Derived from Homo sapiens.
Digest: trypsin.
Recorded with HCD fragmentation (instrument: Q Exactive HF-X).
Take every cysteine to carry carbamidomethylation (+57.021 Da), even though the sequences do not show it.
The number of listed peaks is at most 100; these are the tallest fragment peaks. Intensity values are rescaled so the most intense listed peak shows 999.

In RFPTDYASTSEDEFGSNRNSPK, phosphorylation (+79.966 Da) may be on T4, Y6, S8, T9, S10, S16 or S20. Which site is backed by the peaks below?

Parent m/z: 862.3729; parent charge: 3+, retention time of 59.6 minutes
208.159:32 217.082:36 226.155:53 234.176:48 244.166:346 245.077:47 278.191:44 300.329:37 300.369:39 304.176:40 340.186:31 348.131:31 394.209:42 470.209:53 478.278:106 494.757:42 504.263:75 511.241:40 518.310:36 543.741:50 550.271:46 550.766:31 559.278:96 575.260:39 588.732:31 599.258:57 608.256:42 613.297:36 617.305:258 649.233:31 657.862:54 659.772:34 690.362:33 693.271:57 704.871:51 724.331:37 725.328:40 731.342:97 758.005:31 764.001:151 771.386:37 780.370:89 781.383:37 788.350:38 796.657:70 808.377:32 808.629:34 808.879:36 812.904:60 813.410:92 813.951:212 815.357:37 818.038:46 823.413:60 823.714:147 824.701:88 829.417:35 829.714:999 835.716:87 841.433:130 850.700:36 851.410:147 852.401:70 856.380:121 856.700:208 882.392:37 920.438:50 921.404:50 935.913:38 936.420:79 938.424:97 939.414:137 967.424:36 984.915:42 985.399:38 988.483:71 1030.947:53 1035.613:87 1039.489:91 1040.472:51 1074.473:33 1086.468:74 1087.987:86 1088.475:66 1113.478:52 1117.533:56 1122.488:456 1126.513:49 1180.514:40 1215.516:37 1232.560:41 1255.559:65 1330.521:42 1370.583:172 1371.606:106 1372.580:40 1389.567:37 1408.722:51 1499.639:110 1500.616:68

The fragment evidence, b(18)^2 at 1030.947 and b(19)^2 at 1087.987, agrees with S20 but not with S16. The modification must be on S20, not on S10, to fit y(8) at 939.414, b(12) at 1370.583 and b(13) at 1499.639. Putting the modification on S20 matches y(8) at 939.414, b(12) at 1370.583 and b(13) at 1499.639; putting it on T9 does not. The site is S20, and the peptide is written RFPTDYASTSEDEFGSNRNS[Phospho]PK.

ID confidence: 98%
Assignments: 217.082: internal TD | 226.155: y(2)-18 | 244.166: y(2) | 245.077: internal ED | 304.176: b(2) | 470.209: y(8)^2 | 494.757: y(9)-98^2 | 511.241: b(9)-18^2 | 543.741: y(9)^2 | 559.278: y(10)-98^2 | 599.258: y(10)-18^2 | 608.256: y(10)^2 | 617.305: b(5) | 780.370: b(6) | 823.413: a(7) | 829.714: precursor-98^3 | 841.433: y(8)-98 | 851.410: b(7) | 856.380: precursor-18^3 | 856.700: precursor-17^3 | 882.392: y(7) | 920.438: b(8)-18 | 921.404: b(8)-17 | 935.913: y(17)-98^2 | 936.420: y(17)-98^2 isotope | 938.424: b(8) | 939.414: y(8) | 984.915: y(17)^2 | 988.483: y(9)-98 | 1030.947: b(18)^2 | 1039.489: b(9) | 1086.468: y(9) | 1087.987: b(19)^2 | 1117.533: y(10)-98 | 1122.488: b(20)-98^2 | 1126.513: b(10) | 1215.516: y(10) | 1232.560: y(11)-98 | 1255.559: b(11) | 1330.521: y(11) | 1370.583: b(12) | 1499.639: b(13)